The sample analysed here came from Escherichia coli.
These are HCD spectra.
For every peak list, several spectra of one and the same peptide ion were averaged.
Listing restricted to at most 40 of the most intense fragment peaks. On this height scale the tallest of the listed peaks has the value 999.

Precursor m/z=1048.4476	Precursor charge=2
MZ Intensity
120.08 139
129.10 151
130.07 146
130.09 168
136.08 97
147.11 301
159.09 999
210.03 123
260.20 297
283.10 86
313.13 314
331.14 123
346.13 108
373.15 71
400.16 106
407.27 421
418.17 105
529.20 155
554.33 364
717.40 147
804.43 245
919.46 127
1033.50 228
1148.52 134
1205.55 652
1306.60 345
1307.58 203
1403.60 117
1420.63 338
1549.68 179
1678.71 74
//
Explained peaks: 120.08 -> F immonium; 129.10 -> y1-H2O; 130.09 -> y1-NH3; 136.08 -> Y immonium; 147.11 -> y1; 159.09 -> W immonium; 260.20 -> y2; 313.13 -> b3-H2O; 331.14 -> b3; 346.13 -> internal-SEE; 400.16 -> b4-H2O; 407.27 -> y3; 418.17 -> b4; 529.20 -> b5-H2O; 554.33 -> y4; 717.40 -> y5; 804.43 -> y6; 919.46 -> y7; 1033.50 -> y8; 1148.52 -> y9; 1205.55 -> y10; 1306.60 -> y11; 1307.58 -> y11 M+1; 1403.60 -> y12-NH3; 1420.63 -> y12; 1549.68 -> y13
Proposed peptides:
* GSWSEENTGDNDSYFFLK 0.99
Modifications: none; Monoisotopic mass: 2094.8807 Da; Intensity explained: 93%; Order not fixed by the main ion series: G1-W3